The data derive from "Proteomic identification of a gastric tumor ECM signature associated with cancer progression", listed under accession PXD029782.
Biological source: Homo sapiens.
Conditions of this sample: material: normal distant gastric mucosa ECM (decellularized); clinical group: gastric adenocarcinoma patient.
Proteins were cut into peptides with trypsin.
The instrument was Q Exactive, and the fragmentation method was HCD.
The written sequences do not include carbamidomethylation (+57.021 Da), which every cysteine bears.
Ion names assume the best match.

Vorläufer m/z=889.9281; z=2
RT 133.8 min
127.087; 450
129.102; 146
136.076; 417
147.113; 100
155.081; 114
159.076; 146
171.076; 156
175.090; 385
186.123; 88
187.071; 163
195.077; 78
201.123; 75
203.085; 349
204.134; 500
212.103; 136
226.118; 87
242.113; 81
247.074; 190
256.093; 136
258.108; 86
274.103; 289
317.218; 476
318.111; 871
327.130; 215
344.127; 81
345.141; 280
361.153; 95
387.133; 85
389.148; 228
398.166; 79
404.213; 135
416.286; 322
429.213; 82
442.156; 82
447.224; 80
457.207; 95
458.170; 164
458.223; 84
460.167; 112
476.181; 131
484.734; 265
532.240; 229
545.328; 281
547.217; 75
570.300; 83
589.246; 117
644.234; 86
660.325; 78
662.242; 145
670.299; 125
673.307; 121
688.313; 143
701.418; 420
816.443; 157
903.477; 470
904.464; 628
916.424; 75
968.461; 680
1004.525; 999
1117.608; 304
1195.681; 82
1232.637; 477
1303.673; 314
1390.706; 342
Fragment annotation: 147.113 [y1 +K]; 204.134 [y2 +G]; 317.218 [y3 +L]; 416.286 [y4 +V]; 545.328 [y5 +E]; 701.418 [y7 +GV]; 816.443 [y8 +D]; 903.477 [y9 +S]; 1004.525 [y10 +T]; 1117.608 [y11 +I]; 1232.637 [y12 +N(+0.98)]; 1303.673 [y13 +A]; 1390.706 [y14 +S]; 203.085 [b2 +AM]; 318.111 [b3 +N(+0.98)]; 389.148 [b4 +A]; 476.181 [b5 +S]; 547.217 [b6 +A]; 662.242 [b7 +N(+0.98)]; 129.102 [y1-H2O]; 186.123 [y2-H2O]; 458.170 [b5-H2O]; 644.234 [b7-H2O]; 175.090 [a2]; 361.153 [a4]; 159.076 [internal-AS]; 187.071 [internal-N(+0.98)A]; 247.074 [internal-MN(+0.98)]; 256.093 [internal-N(+0.98)AS-H2O]; 274.103 [internal-N(+0.98)AS]; 345.141 [internal-N(+0.98)ASA]
First choice: AMN(+0.98)ASAN(+0.98)ITSDGVEVLGK, 0.99
Mods: deamidation on N3 and deamidation on N7 | Elemental formula: C73H123N19O30S | Precursor error: +0.7 ppm | Matched intensity: 63% | Protein's organism: Homo sapiens | Measured neutral mass: 1777.842 Da | Order taken from the database: A1-M2, G12-V13